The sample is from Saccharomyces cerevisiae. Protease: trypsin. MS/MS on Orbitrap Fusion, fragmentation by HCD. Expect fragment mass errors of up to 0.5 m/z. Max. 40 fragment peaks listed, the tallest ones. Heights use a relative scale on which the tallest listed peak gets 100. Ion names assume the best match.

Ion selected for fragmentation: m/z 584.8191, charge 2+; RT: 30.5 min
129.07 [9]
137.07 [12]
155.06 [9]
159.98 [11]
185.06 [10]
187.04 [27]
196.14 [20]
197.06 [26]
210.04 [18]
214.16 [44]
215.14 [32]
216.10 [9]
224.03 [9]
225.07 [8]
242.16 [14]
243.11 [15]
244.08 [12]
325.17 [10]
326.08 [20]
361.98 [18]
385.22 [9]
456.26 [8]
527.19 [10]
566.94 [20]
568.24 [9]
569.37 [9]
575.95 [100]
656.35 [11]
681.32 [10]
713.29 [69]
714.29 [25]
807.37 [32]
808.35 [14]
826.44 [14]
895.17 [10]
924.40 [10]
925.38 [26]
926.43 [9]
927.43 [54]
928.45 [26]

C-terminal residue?
Lysine (K).

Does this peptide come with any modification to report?
Yes. To be listed: a heavy SILAC label on K11.

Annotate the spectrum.
155.06 [y1], 385.22 [y3], 527.19 [y5], 656.35 [y6], 713.29 [y7], 826.44 [y8], 927.43 [y9], 242.16 [b2], 137.07 [y1-H2O], 224.03 [b2-H2O], 325.17 [b3-H2O], 326.08 [b3-NH3], 214.16 [a2], 456.26 [y4 or b4], 575.95 [parent-H2O 2+], 714.29 [y7 13C], 928.45 [y9 13C]

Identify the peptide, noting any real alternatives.
* QITIGEAATEK(+8)	0.99

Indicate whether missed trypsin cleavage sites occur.
Missed sites: 0.

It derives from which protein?
C-1-tetrahydrofolate synthase, mitochondrial (MIS1, P09440), residues 572 to 582.

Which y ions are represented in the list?
y1, y3, y5, y6, y7, y8 and y9.

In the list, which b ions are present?
b2.